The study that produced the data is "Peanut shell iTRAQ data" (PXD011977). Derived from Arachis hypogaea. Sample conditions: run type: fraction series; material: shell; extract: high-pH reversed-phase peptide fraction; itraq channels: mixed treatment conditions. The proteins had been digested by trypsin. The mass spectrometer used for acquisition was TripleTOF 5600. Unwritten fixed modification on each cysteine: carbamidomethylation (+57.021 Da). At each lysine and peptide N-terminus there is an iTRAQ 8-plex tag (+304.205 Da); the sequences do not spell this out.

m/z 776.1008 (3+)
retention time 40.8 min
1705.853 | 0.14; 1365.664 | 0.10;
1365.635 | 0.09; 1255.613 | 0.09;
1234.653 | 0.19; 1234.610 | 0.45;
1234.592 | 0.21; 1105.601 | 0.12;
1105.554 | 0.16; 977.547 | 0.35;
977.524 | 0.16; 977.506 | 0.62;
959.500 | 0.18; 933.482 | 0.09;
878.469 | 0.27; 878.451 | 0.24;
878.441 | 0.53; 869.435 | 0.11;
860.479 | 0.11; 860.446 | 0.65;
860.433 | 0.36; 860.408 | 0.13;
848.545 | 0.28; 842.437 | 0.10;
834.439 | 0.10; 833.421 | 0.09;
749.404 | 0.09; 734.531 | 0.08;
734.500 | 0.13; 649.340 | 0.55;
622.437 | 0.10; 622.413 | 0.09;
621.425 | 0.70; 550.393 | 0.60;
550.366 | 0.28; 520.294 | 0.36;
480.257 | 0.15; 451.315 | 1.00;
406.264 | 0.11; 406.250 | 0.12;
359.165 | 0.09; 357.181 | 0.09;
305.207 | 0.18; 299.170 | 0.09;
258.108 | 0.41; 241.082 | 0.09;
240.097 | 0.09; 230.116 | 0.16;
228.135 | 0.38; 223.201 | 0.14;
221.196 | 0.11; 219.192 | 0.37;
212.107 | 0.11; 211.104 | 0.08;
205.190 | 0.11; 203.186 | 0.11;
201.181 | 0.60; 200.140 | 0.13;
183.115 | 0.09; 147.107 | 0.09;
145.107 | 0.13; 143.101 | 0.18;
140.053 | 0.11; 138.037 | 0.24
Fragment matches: y_1 = 451.315 | y_3 = 621.425 | b_5-H2O = 860.446 | y_2 = 550.393 | b_3 = 649.340 | b_8 = 1234.610 | b_2 = 520.294 | y_5 = 848.545 | b_5 = 878.451 | b_6-H2O = 959.500 | b_7 = 1105.554 | b_6 = 977.524 | b_12 = 1705.853 | y_4 = 734.500 | b_1 = 406.264 | b_9 = 1365.664 | NLA internal = 299.170
Top hit: TNEQTVQEMLNLAVK [very high]
Formula: C86[13C]14H172N26[15N]2O32S
Monoisotopic mass: 2325.2824 Da
Mass error: -0.8 ppm
Bonds covered: 13 of 14
Residues the ladder does not order: Q4-T5